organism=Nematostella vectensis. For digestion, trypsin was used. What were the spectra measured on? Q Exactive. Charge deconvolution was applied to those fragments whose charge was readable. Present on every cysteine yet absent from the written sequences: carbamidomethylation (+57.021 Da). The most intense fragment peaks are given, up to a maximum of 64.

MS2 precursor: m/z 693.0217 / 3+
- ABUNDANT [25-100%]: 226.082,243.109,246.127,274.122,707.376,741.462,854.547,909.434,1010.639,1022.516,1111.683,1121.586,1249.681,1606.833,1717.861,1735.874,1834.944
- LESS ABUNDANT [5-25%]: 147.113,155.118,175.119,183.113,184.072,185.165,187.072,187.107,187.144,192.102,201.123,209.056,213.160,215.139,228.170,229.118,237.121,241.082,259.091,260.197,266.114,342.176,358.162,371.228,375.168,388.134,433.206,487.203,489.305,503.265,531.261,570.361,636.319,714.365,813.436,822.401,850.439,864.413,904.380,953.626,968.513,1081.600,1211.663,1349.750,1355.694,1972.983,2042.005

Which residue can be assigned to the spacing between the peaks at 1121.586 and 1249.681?
The observed gap, 128.095, agrees with the residue mass of lysine (K), 128.095.

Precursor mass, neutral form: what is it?
Taking the proton mass 1.00728 off the m/z and then multiplying by 3 gives 2076.043 Da.

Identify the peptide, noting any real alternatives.
NQVEEEVKVLSDSMTQLK
Assignment confidence: 0.99

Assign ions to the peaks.
147.11 [y1] | 183.11 [internal LS-H2O] | 185.17 [internal VL-CO] | 201.12 [internal LS] | 213.16 [internal VL] | 226.08 [b2-NH3] | 228.17 [internal VK] | 229.12 [internal VE] | 241.08 [internal EE-H2O] | 243.11 [b2] | 259.09 [internal EE] | 260.20 [y2] | 342.18 [b3] | 358.16 [internal VEE] | 371.23 [y3-NH3] | 388.13 [internal EEE] | 487.20 [internal VEEE] | 489.31 [y4] | 707.38 [y6] | 822.40 [y7] | 909.43 [y8] | 1022.52 [y9] | 1121.59 [y10] | 1249.68 [y11] | 1606.83 [y14] | 1717.86 [y15-H2O] | 1735.87 [y15] | 1834.94 [y16]